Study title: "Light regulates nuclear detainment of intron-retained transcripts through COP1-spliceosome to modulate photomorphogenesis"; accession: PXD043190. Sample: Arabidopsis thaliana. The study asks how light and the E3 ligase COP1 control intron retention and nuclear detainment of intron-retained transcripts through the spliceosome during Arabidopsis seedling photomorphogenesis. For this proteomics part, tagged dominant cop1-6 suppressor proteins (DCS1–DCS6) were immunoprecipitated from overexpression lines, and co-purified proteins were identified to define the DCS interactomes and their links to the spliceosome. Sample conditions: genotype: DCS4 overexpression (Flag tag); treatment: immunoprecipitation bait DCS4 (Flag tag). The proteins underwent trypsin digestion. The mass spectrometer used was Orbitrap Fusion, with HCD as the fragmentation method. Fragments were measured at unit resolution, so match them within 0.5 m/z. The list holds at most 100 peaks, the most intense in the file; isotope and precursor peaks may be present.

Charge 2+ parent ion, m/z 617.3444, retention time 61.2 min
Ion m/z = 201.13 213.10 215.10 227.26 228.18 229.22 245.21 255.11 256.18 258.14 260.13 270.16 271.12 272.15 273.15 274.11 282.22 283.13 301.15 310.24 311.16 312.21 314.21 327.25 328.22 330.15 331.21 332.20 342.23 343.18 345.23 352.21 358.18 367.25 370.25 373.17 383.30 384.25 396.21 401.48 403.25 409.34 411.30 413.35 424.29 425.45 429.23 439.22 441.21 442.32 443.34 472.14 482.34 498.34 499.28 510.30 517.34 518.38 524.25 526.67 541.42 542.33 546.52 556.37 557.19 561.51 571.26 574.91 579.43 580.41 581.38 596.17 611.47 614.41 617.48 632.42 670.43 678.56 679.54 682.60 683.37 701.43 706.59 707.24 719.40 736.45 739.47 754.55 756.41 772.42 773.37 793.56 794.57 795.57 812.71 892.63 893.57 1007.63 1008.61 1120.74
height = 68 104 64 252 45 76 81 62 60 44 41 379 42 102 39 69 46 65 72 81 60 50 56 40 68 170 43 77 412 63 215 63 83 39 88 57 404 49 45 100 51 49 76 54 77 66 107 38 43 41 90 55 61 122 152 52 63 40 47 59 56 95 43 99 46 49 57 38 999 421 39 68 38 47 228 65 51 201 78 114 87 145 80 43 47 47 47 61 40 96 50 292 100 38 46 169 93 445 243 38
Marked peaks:
y2	213.10
b2	227.26
y3	270.16
a3	314.21
b3	342.23
y4	383.30
y4 isotope	384.25
a4	413.35
y5	482.34
b5	556.37
b5 isotope	557.19
y6	579.43
y6 isotope	580.41
y7	678.56
y7 isotope	679.54
y8	793.56
y8 isotope	794.57
y9	892.63
y9 isotope	893.57
y10	1007.63
y10 isotope	1008.61
y11	1120.74
Rank 1: LIDVDVPVIGGH
Certainty: 0.99
Other possibilities: -
Mods: none; Chemical formula: C56H92N14O17; Precursor mass error: -1.8 ppm; Backbone bonds with an ion: 10 of 11; Neutral mass: 1232.674 Da; Peptide ends: one end was not made by the enzyme